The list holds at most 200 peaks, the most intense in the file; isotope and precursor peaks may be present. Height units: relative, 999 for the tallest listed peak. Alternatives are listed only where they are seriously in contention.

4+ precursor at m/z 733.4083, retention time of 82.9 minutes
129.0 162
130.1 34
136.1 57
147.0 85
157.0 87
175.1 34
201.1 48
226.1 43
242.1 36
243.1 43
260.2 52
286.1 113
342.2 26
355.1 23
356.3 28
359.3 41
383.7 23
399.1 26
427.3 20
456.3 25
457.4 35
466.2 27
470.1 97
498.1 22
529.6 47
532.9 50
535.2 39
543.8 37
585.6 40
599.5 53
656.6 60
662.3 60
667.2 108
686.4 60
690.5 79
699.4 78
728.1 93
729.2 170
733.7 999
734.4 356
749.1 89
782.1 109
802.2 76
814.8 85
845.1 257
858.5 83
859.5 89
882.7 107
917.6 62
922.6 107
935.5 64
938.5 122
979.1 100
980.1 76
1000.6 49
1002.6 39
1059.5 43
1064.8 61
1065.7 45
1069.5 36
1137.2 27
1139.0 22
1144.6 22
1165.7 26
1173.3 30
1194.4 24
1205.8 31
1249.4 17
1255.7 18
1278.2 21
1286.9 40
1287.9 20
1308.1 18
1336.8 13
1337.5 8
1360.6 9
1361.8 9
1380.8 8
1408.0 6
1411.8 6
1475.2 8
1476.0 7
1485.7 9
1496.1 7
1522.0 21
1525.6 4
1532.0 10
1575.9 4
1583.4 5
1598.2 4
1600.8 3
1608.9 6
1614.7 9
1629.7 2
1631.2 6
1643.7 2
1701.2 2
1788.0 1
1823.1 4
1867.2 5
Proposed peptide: GDIIKEIYHQNVQNLTHLQVVEVLK - secure
PTMs: none | Share of listed intensity explained: 36% | Protein match: Membrane-associated guanylate kinase, WW and PDZ domain-containing protein 3 (Magi3, Q9EQJ9) | Residues: 619-643 | Species: Mus musculus
Fragment matches: 129.0: y1-H2O+, 136.1: imm Y, 147.0: y1+, 242.1: y2-H2O+, 243.1: y2-NH3+, 260.2: y2+, 286.1: b3+, 342.2: y3-NH3+, 359.3: y3+, 399.1: b4+, 532.9: y9++, 599.5: b10++, 656.6: b11++, 667.2: y17+++, 686.4: y6+, 729.2: precursor-H2O++++, 749.1: b19+++, 782.1: b20+++, 845.1: y21+++, 858.5: y15-H2O++ or b22+++, 882.7: y22+++, 1002.6: b17++, 1059.5: b18++, 1064.8: y9+, 1065.7: y9+ 13C, 1069.5: b9+, 1165.7: y10+, 1286.9: b22++

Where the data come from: The sample analysed here came from Mus musculus. The sample: strain: Swiss; material: brain synaptic membrane fraction; time: postnatal day 15. Protease: trypsin. Acquisition: HCD on Orbitrap Fusion. Expect fragment mass errors of up to 0.5 m/z.